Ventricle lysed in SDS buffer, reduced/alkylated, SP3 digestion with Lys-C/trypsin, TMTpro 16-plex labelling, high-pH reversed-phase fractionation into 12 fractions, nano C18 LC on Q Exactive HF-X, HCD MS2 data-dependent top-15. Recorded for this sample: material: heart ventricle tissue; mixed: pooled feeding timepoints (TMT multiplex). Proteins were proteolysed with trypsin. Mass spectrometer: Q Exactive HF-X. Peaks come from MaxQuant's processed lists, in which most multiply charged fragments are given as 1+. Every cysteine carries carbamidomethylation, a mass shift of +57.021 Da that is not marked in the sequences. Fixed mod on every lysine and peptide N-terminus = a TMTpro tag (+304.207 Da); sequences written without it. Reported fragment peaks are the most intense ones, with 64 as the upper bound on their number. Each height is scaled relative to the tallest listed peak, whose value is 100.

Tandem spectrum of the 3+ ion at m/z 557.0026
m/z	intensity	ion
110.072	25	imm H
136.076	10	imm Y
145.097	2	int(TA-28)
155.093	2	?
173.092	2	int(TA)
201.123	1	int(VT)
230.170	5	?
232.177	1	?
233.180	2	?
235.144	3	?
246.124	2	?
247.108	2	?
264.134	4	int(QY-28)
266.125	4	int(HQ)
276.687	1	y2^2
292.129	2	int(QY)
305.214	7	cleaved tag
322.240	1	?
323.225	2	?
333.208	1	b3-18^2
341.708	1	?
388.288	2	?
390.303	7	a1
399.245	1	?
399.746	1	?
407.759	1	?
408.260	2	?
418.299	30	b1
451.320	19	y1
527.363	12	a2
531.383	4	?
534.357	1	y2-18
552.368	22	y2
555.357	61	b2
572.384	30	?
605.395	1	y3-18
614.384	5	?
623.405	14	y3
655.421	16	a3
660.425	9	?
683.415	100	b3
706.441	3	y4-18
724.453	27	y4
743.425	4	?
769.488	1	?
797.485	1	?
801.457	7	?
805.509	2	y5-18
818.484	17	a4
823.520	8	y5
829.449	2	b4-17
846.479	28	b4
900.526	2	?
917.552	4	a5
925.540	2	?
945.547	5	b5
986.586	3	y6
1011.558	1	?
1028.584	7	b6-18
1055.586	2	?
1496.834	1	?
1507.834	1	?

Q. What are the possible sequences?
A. LHQYVTATK
Match probability: 99%

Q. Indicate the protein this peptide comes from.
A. Geranylgeranyl transferase type-2 subunit alpha (RABGGTA, A0A9F2RCT5), residues 25 to 33.

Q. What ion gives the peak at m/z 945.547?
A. m/z 945.547, ion b5, the first 5 residues (LHQYV), charge 1+.

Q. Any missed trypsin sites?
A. None.